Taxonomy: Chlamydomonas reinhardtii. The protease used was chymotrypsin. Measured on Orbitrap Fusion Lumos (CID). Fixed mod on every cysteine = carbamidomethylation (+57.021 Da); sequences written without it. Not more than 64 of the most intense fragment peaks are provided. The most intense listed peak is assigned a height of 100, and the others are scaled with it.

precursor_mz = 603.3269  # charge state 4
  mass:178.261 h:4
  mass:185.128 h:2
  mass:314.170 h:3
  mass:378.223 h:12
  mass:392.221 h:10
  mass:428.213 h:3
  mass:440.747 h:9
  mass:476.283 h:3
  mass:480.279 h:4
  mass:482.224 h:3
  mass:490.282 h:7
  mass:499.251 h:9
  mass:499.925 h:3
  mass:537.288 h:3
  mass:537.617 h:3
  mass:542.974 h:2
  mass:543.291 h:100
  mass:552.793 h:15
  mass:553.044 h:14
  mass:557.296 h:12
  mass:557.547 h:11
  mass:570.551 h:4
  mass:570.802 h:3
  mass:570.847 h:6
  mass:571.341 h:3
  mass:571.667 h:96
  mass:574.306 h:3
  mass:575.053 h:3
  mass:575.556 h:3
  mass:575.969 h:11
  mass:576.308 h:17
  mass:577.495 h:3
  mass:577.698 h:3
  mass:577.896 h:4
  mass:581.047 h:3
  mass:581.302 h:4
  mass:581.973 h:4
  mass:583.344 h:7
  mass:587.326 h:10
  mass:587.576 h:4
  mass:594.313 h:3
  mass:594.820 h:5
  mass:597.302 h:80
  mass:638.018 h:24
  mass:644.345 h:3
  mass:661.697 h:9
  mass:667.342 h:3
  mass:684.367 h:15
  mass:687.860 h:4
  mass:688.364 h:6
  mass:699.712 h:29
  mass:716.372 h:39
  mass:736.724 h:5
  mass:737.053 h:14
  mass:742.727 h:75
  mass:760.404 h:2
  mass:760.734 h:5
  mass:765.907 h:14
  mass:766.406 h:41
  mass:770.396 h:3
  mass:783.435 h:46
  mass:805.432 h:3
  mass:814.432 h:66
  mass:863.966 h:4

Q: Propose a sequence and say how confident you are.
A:
#1 LAENAGKVPVGSNPRAM[+15.9949]KNAEKL - confident, 98%

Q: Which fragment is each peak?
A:
185.128  b2
314.170  b3
392.221  b8++
428.213  b4
440.747  b9++
482.224  b5-NH3
490.282  b10++
499.251  b5
543.291  y15+++
557.296  y5-NH3
575.053  y22++++
576.308  y16+++
587.326  y10++
638.018  y18+++
644.345  y11++
661.697  y19+++
667.342  b7-NH3
684.367  b7
687.860  y12++
688.364  y12++ iso1
699.712  y20+++
716.372  y13++
742.727  y21+++
760.404  b22+++
760.734  b22+++ iso1
765.907  y14++
766.406  y22+++
783.435  b8
805.432  y15-H2O++
814.432  y15++
863.966  y16++